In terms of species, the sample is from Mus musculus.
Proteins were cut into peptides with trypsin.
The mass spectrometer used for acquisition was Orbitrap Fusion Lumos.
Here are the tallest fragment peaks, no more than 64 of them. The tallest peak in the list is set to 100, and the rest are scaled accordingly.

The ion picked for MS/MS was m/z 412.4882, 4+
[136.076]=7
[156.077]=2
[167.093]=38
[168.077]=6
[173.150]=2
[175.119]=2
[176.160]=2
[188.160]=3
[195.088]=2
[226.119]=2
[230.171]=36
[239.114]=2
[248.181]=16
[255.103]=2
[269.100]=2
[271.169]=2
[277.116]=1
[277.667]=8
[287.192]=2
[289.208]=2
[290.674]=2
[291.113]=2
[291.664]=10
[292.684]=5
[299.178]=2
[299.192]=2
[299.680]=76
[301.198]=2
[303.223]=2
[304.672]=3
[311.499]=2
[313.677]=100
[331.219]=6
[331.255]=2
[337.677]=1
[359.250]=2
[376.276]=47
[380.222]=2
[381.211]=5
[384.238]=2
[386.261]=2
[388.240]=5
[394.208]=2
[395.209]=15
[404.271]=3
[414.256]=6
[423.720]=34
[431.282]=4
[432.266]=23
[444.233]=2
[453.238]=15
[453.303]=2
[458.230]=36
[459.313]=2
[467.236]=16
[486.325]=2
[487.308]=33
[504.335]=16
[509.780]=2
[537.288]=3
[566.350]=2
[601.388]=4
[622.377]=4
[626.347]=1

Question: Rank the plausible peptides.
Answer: (tmt)-TTH(cam)YGSLPQK(tmt)
How sure: 0.90

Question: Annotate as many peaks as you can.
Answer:
136.08  imm(Y)
226.12  internal PQ
230.17  intact tag
292.68  y3-NH3++
301.20  y3++
303.22  a1+
304.67  b3-H2O++
313.68  b3++
331.22  b1+
359.25  y1-NH3+
376.28  y1+
395.21  b4++
404.27  a2+
414.26  b2-H2O+
423.72  b5++
432.27  b2+
458.23  b6-H2O++
467.24  b6++
486.33  y2-H2O+
487.31  y2-NH3+
504.34  y2+
601.39  y3+
626.35  b3+

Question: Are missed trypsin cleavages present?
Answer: Count: 0.

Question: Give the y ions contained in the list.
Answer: y1, y2 and y3.